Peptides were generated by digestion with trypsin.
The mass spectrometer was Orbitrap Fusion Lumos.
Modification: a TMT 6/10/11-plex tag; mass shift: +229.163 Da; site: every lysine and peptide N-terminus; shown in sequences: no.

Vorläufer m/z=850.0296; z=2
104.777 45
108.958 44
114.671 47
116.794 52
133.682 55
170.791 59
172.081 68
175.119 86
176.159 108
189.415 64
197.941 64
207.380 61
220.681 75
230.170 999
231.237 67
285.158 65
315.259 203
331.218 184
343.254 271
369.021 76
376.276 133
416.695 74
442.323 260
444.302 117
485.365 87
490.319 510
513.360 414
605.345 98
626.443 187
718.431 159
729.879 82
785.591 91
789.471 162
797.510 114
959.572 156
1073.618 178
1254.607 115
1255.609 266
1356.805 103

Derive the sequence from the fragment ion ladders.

The 2+ precursor ion, m/z 850.0296, has neutral mass 1698.045 Da.

y ladder, read from the C-terminal end, beginning with water plus a proton (19.018):
y1 376.276: +357.258 = K(+229.16)
y2 490.319: +114.043 = N
y3 605.345: +115.026 = D
y4 718.431: +113.086 = L/I
y5 789.471: +71.040 = A
y7 959.572: +170.101 = tentatively A + V, or G + L/I, order unknown
y8 1073.618: +114.046 = N
y(n) 1356.805: +283.187 = residues left unassigned
What remains between the final y ion and the whole peptide (MH+)? 342.25 = L/I with the terminal +229.16

The b-ion series, read from the N-terminus, with a start of 1.007 (one proton):
b1 343.254: +342.247 = L/I with the terminal +229.16
b2 442.323: +99.069 = V
b3 513.360: +71.037 = A
b4 626.443: +113.083 = L/I
b6 797.510: +171.067 = tentatively G + N, order unknown

Given the precursor mass, the b ion at 797.510 and the y ion at 959.572 break bonds that are 57.02 apart: G
Given the precursor mass, the b ion at 797.510 and the y ion at 789.471 break bonds that are 113.08 apart: L/I

Spectrum assigned to IVAINGIALDNK (calc. 1698.045 Da). Note that the steps do not separate L from I.

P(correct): 99%
Peak annotations:
ion	m/z
y1 +K	376.276
y2 +N	490.319
y3 +D	605.345
y4 +L	718.431
y5 +A	789.471
y7 +GI	959.572
y8 +N	1073.618
y11 +VAI	1356.805
b1 +I	343.254
b2 +V	442.323
b3 +A	513.360
b4 +I	626.443
b6 +NG	797.510
a1	315.259
a3	485.365
internal ING	285.158
tag ion	230.170